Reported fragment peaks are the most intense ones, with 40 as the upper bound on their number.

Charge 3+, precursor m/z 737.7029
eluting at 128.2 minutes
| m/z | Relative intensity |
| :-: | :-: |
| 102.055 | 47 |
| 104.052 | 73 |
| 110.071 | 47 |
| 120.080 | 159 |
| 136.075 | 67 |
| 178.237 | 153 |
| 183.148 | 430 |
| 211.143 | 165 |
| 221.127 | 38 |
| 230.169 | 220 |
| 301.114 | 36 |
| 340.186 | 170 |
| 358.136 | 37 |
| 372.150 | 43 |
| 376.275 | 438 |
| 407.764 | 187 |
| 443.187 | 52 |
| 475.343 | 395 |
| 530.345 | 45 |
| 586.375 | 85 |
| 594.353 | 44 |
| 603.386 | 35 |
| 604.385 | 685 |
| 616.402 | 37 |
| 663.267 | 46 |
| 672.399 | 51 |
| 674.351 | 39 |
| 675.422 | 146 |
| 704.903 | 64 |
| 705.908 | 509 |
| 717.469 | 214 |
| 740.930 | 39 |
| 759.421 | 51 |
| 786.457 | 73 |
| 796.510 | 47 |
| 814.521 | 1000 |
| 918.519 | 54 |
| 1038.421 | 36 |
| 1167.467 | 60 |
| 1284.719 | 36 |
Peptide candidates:
#1 AANDAGYFNNEMVPIEVK[+229.1629]: 99%
Chemical formula: C95[13C]4H152N23[15N]O31S; Calculated mass: 2210.0881 Da; Mass error: -0.5 ppm; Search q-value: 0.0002; Precursor neutral mass: 2210.087 Da
Marked peaks: 814.521 [y5] | 604.385 [y3] | 376.275 [y1] | 183.148 [internal PI-CO] | 475.343 [y2] | 230.169 [whole tag] | 717.469 [y4] | 407.764 [y5^2+] | 340.186 [internal PIE] | 211.143 [internal PI] | 120.080 [imm F] | 586.375 [y3-H2O] | 104.052 [imm M] | 136.075 [imm Y] | 1167.467 [b11] | 443.187 [b5] | 102.055 [imm E] | 796.510 [y5-H2O] | 663.267 [b7] | 372.150 [b4] | 358.136 [internal NNE] | 301.114 [internal AND] | 1038.421 [b10]

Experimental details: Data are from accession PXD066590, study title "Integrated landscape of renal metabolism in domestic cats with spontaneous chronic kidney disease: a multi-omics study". The sample was sourced from Felis catus. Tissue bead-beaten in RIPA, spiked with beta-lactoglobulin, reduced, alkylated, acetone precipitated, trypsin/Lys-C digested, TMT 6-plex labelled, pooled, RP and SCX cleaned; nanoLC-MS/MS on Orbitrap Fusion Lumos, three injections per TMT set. Recorded for this sample: material: kidney cortex. The digesting enzyme was trypsin. MS/MS acquired on Orbitrap Fusion Lumos.